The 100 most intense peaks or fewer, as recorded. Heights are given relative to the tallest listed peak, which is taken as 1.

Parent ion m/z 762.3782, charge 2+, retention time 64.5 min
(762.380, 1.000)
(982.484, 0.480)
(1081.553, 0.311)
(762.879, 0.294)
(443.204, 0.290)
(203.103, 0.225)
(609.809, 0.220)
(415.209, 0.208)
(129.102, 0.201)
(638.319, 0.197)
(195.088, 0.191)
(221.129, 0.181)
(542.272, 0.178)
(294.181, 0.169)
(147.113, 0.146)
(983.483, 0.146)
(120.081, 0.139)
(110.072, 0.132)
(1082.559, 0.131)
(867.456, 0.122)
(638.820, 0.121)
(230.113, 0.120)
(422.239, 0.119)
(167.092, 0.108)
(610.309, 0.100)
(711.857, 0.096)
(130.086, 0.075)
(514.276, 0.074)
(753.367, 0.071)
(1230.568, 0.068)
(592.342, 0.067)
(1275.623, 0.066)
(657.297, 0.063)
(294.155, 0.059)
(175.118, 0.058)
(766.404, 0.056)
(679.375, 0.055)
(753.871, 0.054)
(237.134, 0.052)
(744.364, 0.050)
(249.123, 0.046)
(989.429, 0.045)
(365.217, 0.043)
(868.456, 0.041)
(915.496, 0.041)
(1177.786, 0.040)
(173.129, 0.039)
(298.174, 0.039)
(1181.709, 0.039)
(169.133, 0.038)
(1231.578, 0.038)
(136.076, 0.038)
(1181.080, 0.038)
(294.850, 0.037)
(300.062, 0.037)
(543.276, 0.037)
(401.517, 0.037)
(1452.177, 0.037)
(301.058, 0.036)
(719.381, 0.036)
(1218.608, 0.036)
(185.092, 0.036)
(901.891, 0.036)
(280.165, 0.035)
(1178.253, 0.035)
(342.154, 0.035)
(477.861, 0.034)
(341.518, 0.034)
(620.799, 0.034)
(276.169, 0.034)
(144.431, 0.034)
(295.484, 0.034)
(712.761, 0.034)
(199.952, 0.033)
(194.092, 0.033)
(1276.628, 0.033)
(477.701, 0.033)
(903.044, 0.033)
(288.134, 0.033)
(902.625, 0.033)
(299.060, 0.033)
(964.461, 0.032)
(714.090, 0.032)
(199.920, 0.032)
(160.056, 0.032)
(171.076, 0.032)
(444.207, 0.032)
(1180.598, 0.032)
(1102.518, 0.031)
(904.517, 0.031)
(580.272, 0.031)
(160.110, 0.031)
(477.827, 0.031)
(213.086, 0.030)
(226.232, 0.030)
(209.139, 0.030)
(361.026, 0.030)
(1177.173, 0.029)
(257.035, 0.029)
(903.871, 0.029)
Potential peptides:
* TFGHVDTSSGLGAFK - confident, 99%
Elemental formula: C68H102N18O22 | Calculated monoisotopic mass: 1522.7416 Da | Explained intensity: 77% | Bond coverage: 14 of 14 | Protein match: Tyrosine kinases (A0A0F7SIE6) | Observed mass: 1522.742 Da | Residues whose order the peaks leave open: none
Fragment ions:
110.072,immonium H
120.081,immonium F
129.102,y1-H2O
130.086,y1-NH3
147.113,y1
167.092,int(GH-CO)
195.088,int(GH)
209.139,int(HV-CO)
221.129,a2
237.134,int(HV)
249.123,b2
276.169,y2-H2O
288.134,b3-H2O
294.155,int(GHV)
294.181,y2
342.154,int(FGH)
365.217,y3
415.209,a4
422.239,y4
443.204,b4
444.207,b4 iso1
514.276,a5
542.272,b5
543.276,b5 iso1
580.272,b12 2+
592.342,y6
609.809,y12 2+
610.309,y12 2+ iso1
638.319,y13 2+
638.820,y13 2+ iso1
657.297,b6
679.375,y7
711.857,y14 2+
753.367,parent-H2O 2+
753.871,parent-H2O 2+ iso1
762.380,parent 2+
762.879,parent 2+ iso1
766.404,y8
867.456,y9
868.456,y9 iso1
964.461,y10-H2O
982.484,y10
983.483,y10 iso1
989.429,b10
1081.553,y11
1082.559,y11 iso1
1102.518,b11
1218.608,y12
1230.568,b13
1231.578,b13 iso1
1275.623,y13
1276.628,y13 iso1

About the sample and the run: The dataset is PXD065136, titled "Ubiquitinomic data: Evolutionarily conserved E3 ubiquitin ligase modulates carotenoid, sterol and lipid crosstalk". Species of origin: Phaffia rhodozyma. Experimental condition: strain: CBS 6938; material: cells; time: 12 h culture; extract: K-ε-GG ubiquitin remnant peptide enrichment. The protein sample was treated with trypsin for digestion. The mass spectrometer used was Q Exactive HF-X, with HCD as the fragmentation method.